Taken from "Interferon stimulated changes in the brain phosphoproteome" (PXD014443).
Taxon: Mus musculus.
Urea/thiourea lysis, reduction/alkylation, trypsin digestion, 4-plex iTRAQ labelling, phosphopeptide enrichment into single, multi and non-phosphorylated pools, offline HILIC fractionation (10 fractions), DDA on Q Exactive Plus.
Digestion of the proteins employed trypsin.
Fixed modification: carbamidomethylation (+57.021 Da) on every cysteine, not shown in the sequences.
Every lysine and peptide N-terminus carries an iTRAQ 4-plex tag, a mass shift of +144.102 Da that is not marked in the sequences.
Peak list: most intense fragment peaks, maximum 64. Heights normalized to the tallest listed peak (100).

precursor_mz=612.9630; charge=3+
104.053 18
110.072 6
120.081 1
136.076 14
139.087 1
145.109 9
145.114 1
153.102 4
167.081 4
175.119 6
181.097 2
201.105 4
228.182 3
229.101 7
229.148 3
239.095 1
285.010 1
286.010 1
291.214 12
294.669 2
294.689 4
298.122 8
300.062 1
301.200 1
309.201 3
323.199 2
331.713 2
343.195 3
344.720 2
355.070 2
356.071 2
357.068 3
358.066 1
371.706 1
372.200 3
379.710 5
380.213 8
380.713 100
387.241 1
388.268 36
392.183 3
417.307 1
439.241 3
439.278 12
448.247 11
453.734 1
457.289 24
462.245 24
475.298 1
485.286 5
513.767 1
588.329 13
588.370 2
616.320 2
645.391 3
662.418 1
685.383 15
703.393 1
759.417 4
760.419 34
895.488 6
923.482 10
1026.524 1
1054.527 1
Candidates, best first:
  KGNGDYMPMS[+79.9663]PK, near certain
Formula: C68[13C]9H126N18[15N]3O24PS2
Theoretical neutral mass: 1835.8677 Da
Error: -0.3 ppm
Backbone bonds with an ion: 8 of 11
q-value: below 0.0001
From protein: Insulin receptor substrate 1 (Irs1, P35569)
Order not fixed by the main ion series: G2-N3, P8-S10
Peak identities: y_1 291.214 | y_2 388.268 | y_5(2+) 392.183 | b_1 417.307 | b_3 588.370 | b_3(2+) 294.689 | b_4 645.391 | b_4(2+) 323.199 | b_5 760.419 | b_5(2+) 380.713 | b_6 923.482 | b_6(2+) 462.245 | b_7 1054.527 | y_3-H3PO4 457.289 | y_3-H3PO4(2+) 229.148 | y_4-H3PO4 588.329 | y_4-H3PO4(2+) 294.669 | y_5-H3PO4 685.383 | y_5-H3PO4(2+) 343.195 | b_5-H2O(2+) 371.706 | b_5-NH3(2+) 372.200 | b_6-NH3(2+) 453.734 | a_6 895.488 | a_7 1026.524 | MP-CO internal 201.105 | MP internal 229.101 | imm. M 104.053 | imm. Y 136.076 | tag ion 145.109